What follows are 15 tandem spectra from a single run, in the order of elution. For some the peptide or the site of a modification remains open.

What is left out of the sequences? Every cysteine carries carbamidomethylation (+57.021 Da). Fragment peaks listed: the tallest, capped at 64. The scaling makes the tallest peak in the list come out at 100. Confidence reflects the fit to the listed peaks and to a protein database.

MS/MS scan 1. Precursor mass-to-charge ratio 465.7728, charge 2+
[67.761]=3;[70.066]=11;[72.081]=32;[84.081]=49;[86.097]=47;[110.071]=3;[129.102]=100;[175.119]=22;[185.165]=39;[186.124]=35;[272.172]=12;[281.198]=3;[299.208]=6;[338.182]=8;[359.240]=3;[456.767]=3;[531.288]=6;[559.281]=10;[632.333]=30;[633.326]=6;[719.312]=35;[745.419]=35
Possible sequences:
- GKLTGN(+0.98)AIR (highly likely)
Error: +1.7 ppm | Explained intensity: 48% | Protein match: Glyceraldehyde-3-phosphate dehydrogenase (gapB, Q88KZ0) | Stretches of unproven order: G1-K2, G5-N6, A7-I8
Fragment assignments:
y1: 175.119
y3: 359.240
y5: 531.288
y6: 632.333
y7: 745.419
b2: 186.124
b3: 299.208
b3-18: 281.198
precursor-18^2: 456.767
Imm-K-17: 84.081
Imm-L/I: 86.097

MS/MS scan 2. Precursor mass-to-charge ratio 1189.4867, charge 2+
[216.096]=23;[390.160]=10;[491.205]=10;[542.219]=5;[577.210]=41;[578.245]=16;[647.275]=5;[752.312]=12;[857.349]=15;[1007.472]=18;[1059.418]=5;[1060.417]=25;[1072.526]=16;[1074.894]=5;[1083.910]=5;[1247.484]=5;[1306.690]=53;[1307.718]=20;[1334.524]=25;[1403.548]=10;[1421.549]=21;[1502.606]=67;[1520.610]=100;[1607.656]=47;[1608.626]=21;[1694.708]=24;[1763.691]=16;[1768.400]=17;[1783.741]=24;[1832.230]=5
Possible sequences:
- MGYAGNPHCASTSSVSSSTSQSSS via the M+1 peak (highly likely)
Explained intensity: 73% | Protein match: Hmg transcriptional repressor (hmgR, Q88E46) | Stretches of unproven order: M1-N6, P7-A10, S11-T12, S18-S24
Fragment assignments:
y9: 857.349
y18: 1783.741
b10: 1059.418
b12: 1247.484
b13: 1334.524
b14: 1421.549
b15: 1520.610
b16: 1607.656
b17: 1694.708
y4-18: 390.160
y6-18: 578.245
y8-18: 752.312
b6-17: 577.210
b14-18: 1403.548
b15-18: 1502.606
b18-18: 1763.691
internal SQ: 216.096
b10 M+1: 1060.417

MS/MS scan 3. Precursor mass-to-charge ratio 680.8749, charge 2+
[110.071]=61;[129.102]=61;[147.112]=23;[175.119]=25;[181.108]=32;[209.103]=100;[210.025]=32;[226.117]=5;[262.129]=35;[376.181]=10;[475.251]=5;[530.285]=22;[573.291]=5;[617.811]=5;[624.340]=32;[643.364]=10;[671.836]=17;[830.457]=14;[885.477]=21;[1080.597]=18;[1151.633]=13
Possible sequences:
- HAAHILIEVNDK via the M+1 peak (almost certain)
Explained intensity: 78% | Protein match: Periplasmic chaperone PpiD (PP_2304, Q88KI6) | Stretches of unproven order: H1-A2, H4-I5, I7-E8, N10-D11
Fragment assignments:
y1: 147.112
y3: 376.181
y4: 475.251
y7: 830.457
y9: 1080.597
y10: 1151.633
b2: 209.103
b5: 530.285
b6: 643.364
b8: 885.477
y1-18: 129.102
b3-18: 262.129
a2: 181.108
Imm-H: 110.071

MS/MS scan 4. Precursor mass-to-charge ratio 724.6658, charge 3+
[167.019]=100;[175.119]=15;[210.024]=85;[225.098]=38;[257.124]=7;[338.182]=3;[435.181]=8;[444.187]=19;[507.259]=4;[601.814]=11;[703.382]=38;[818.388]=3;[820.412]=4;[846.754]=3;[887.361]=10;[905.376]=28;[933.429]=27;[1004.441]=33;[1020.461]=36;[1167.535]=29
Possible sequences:
- QGRMEDSTVFSDDPVSMAAK via the M+1 peak (highly likely)
Explained intensity: 45% | Protein match: 1-(5-phosphoribosyl)-5-[(5-phosphoribosylamino)methylideneamino] imidazole-4-carboxamide isomerase (hisA, Q88R42) | Stretches of unproven order: Q1-T8, P14-V15, S16-K20
Fragment assignments:
y5: 507.259
y7: 703.382
y9: 933.429
y10: 1020.461
y11: 1167.535
b8: 905.376
b9: 1004.441
b8-18: 887.361
b8-18^2: 444.187

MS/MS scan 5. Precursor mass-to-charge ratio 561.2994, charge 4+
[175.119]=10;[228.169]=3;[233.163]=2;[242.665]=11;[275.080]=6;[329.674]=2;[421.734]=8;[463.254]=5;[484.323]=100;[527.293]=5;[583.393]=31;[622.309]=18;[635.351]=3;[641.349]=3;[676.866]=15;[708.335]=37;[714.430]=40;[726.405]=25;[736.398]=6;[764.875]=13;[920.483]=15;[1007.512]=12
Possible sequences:
- HGAVHVGIATQGDN(+0.98)GLMVPVLR (more likely than not)
Fragment assignments:
y1: 175.119
y4: 484.323
y4^2: 242.665
y5: 583.393
y6: 714.430
b7^2: 329.674
b9^2: 421.734
b13^2: 622.309
b15^2: 708.335
b16^2: 764.875
b10-18^2: 463.254

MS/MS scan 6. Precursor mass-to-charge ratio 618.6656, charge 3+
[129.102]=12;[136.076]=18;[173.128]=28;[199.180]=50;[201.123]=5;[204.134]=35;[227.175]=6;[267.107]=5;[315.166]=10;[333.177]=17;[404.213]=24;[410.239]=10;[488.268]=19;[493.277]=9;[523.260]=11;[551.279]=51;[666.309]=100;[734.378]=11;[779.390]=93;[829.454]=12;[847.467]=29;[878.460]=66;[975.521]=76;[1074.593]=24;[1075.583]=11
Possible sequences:
- LIEHPGSLQVIDFAEGK via the M+1 peak (almost certain)
Explained intensity: 93% | Protein match: Trk system potassium uptake protein TrkA (trkA, Q88RR4) | Stretches of unproven order: E3-H4, P5-S7, G16-K17
Fragment assignments:
y2: 204.134
y3: 333.177
y4: 404.213
y5: 551.279
y6: 666.309
y7: 779.390
y8: 878.460
b2: 227.175
b4: 493.277
b7: 734.378
b8: 847.467
b9: 975.521
b9^2: 488.268
b10: 1074.593
y1-18: 129.102
y3-18: 315.166
b8-18: 829.454
a2: 199.180
internal SL-28: 173.128
internal SL: 201.123
internal EH: 267.107

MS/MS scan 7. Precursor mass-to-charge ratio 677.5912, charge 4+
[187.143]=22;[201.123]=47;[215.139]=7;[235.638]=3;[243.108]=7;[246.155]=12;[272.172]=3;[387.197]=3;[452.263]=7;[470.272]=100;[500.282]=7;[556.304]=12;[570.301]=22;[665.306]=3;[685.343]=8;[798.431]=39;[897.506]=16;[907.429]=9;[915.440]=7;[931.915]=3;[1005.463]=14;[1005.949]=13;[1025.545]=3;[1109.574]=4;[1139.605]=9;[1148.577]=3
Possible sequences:
- KNVCYLEIDSPYGHDAFLIPTPR via the M+2 peak (highly likely)
Explained intensity: 45% | Protein match: Homoserine O-succinyltransferase (metXS, Q88CT3) | Stretches of unproven order: K1-Y5, L6-E7, I8-A16, P20-T21, P22-R23
Fragment assignments:
y2: 272.172
y4: 470.272
y4^2: 235.638
b5: 665.306
b7: 907.429
b16^2: 931.915
b17^2: 1005.463
y4-18: 452.263
y8-17: 897.506
y12-17^2: 685.343
b4-17^2: 243.108

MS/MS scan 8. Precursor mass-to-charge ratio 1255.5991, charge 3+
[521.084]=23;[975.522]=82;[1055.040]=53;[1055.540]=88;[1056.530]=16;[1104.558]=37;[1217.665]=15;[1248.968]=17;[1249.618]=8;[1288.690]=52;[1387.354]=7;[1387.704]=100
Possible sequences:
- VVETGGNSFAAEREQWDDGNN(+0.98)VVAIEPGVVIGYDR via the M+1 peak (less likely)
- VVETGGNSFAAEREQWDDGN(+0.98)NVVAIEPGVVIGYDR via the M+1 peak (less likely)
- VVETGGN(+0.98)SFAAEREQWDDGNNVVAIEPGVVIGYDR via the M+1 peak (less likely)
Fragment assignments under the best match:
y9: 975.522
y10: 1104.558
y11: 1217.665
y12: 1288.690

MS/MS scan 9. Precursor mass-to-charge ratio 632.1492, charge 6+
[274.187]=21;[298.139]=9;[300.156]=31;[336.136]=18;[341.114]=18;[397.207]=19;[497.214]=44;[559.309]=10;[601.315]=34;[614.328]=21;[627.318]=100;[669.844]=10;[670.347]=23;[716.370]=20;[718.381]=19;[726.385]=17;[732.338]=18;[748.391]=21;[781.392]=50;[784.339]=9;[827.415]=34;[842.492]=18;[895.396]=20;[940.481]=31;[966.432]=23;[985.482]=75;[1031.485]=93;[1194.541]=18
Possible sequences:
- YVDKIEPAEGETLADYLPEAMLPLKCDELAAHGK via the M+1 peak (about even)
Fragment assignments:
y12^2: 669.844
y13^2: 726.385
y15^2: 827.415
y17^2: 940.481
y17^3: 627.318
y21^3: 781.392
b6: 748.391
internal EPA: 298.139
internal LAD: 300.156
y12^2 M+1: 670.347

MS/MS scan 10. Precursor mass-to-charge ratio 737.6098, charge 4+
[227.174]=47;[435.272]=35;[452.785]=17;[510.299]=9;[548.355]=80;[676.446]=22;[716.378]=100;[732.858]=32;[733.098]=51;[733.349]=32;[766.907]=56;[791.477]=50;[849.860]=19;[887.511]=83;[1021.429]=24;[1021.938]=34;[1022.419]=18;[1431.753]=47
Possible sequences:
- SGQCNHGRPTWTQMGLDDLDKLFLR via the M+2 peak (highly likely)
Explained intensity: 43% | Protein match: DNA mismatch repair protein MutL (mutL, Q88DD1) | Stretches of unproven order: S1-G15, L16-D17, F23-R25
Fragment assignments:
y3: 435.272
y4: 548.355
y5: 676.446
y6: 791.477
y7^2: 452.785
y8^2: 510.299
b15^2: 849.860
b18^2: 1021.429
precursor-17^4: 732.858
b18^2 M+1: 1021.938

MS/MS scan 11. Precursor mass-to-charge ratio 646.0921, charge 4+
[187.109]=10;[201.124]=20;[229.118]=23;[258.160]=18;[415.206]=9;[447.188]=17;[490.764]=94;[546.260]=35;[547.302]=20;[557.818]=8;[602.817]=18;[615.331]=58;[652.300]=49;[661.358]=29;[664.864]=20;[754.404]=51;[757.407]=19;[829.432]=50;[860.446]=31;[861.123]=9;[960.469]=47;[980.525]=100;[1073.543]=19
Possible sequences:
- VSRPQGGFMLWVELPEHLDTLR via the M+1 peak (highly likely)
Explained intensity: 64% | Protein match: Regulator (yjiR, Q88CA6) | Stretches of unproven order: V1-S2, R3-F8, V12-E13, P15-R22
Fragment assignments:
y8: 980.525
y8^2: 490.764
y9^2: 547.302
y11^2: 661.358
y12^2: 754.404
b2: 187.109
b8: 829.432
b9: 960.469
b10: 1073.543
y10-18^2: 602.817
internal VE-28: 201.124
internal VE: 229.118

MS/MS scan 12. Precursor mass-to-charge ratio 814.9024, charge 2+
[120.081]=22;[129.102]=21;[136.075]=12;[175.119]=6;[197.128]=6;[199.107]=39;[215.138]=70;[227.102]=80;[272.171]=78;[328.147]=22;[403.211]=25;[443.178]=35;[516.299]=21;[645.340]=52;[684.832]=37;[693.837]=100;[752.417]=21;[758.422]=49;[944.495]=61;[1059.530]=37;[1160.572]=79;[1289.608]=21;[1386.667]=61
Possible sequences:
- ELPETDWLELMPR (almost certain)
Error: -0.8 ppm | Explained intensity: 91% | Protein match: Lipoprotein (PP_5333, Q88C50) | Stretches of unproven order: E1-L2
Fragment assignments:
y1: 175.119
y2: 272.171
y3: 403.211
y4: 516.299
y5: 645.340
y6: 758.422
y7: 944.495
y8: 1059.530
y9: 1160.572
y10: 1289.608
y11: 1386.667
y11^2: 693.837
y11-18^2: 684.832
a2: 215.138
internal PE-28: 199.107
internal PE: 227.102
internal PET: 328.147
internal PETD: 443.178

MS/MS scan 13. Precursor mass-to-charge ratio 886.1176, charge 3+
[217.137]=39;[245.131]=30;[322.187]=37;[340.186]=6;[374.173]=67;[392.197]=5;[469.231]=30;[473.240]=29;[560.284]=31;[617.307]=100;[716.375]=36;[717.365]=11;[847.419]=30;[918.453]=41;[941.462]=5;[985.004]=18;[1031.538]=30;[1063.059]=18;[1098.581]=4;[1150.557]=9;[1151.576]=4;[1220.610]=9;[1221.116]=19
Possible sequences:
- MIEVPEIEPIEEGGVIAMVGPAGMGK via the M+3 peak (highly likely)
Explained intensity: 79% | Stretches of unproven order: M1-I2, P5-E8, P9-V15, P21-A22, G23-K26
Fragment assignments:
y4: 392.197
y6: 560.284
y7: 617.307
y8: 716.375
y9: 847.419
y10: 918.453
y11: 1031.538
b2: 245.131
b3: 374.173
b4: 473.240
b8: 941.462
a2: 217.137
internal PEI: 340.186
internal PEIE: 469.231

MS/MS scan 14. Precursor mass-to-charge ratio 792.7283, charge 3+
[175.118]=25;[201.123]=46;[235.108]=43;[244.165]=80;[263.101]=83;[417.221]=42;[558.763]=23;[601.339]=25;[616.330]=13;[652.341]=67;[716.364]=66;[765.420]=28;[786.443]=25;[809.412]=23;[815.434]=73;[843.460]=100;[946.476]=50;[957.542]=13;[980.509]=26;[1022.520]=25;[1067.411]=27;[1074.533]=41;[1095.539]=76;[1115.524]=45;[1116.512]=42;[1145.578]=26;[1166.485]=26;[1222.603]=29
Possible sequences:
- KTGSACDAPGVAIAQMVDAIANGR via the M+3 peak (highly likely)
Explained intensity: 33% | Protein match: Probable malate dehydrogenase (mdh, Q88Q44) | Stretches of unproven order: K1-A12, A19-I20, A21-G23
Fragment assignments:
y1: 175.118
y4: 417.221
y6: 601.339
y7: 716.364
y8: 815.434
y9: 946.476
y10: 1074.533
y11: 1145.578
b12: 1115.524

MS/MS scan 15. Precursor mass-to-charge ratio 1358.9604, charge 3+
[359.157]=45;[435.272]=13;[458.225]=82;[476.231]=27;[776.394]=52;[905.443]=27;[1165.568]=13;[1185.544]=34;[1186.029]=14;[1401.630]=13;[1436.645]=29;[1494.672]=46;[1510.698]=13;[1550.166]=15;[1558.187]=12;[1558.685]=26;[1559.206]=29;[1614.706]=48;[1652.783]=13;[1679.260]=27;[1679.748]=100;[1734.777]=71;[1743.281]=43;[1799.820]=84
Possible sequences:
- TSSTVIQEIQDAALESAIEEHEEEESALEEPEDIFR via the M+1 peak (about even)
Fragment assignments:
y3: 435.272
y6: 776.394
y7: 905.443
y25^2: 1436.645
y27^2: 1558.187
y29^2: 1679.260
y30^2: 1743.281
y31^2: 1799.820
b5: 476.231
y30-17^2: 1734.777
b4-18: 359.157
b5-18: 458.225
b11-17: 1185.544
y27^2 M+1: 1558.685
y29^2 M+1: 1679.748

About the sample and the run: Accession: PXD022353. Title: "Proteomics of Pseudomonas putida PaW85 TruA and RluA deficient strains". The sample was sourced from Pseudomonas putida KT2440. Proteolytic enzyme: trypsin. MS used: LTQ Orbitrap XL.